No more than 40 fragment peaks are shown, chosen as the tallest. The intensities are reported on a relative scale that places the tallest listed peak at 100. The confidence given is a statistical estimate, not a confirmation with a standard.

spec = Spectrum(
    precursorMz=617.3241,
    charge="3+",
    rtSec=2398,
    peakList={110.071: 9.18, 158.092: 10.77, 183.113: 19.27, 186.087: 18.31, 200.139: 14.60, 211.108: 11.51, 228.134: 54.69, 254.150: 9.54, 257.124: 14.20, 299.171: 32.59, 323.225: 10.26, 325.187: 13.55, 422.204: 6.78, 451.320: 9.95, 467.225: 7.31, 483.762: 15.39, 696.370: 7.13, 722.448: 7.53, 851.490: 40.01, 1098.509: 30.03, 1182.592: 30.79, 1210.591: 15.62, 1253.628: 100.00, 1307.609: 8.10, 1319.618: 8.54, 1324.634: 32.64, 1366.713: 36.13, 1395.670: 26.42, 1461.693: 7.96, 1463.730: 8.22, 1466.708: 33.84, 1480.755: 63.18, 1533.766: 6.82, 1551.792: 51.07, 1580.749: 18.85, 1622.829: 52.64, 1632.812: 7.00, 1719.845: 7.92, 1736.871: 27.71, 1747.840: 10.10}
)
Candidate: INAANIATDDERDK(tmtpro) - 99%
Mods: a TMTpro tag on K14
Formula: C70[13C]7H129N21[15N]2O29
Theoretical neutral mass: 1848.9502 Da
Intensity explained: 69%
Bonds covered: 11 of 13
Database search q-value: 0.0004
From protein: Sodium/potassium-transporting ATPase subunit beta-2 (Atp1b2, P13638)
Stretches of unproven order: T8-D9, R12-D13
Fragment matches: 1253.628 y8, 1480.755 y10, 228.134 b2, 1622.829 y12, 1551.792 y11, 851.490 y4, 1366.713 y9, 299.171 b3, 1182.592 y7, 1736.871 y13, 186.087 int. NA, 483.762 y5²⁺, 200.139 a2, 257.124 int. NAA, 211.108 b2-NH3, 158.092 int. NA-CO, 451.320 y1, 1463.730 y10-NH3, 1719.845 y13-NH3, 722.448 y3, 467.225 b5-NH3

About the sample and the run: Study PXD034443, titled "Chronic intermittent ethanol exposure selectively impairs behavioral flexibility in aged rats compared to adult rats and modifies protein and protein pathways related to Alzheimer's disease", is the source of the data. The sample under study is from Rattus norvegicus. Experimental condition: material: hippocampus; time: young adult (8 weeks old at start); tmt mix: ethanol gavage and water gavage rats; fraction: 7. The digest was prepared with trypsin. These spectra were measured on Q Exactive HF.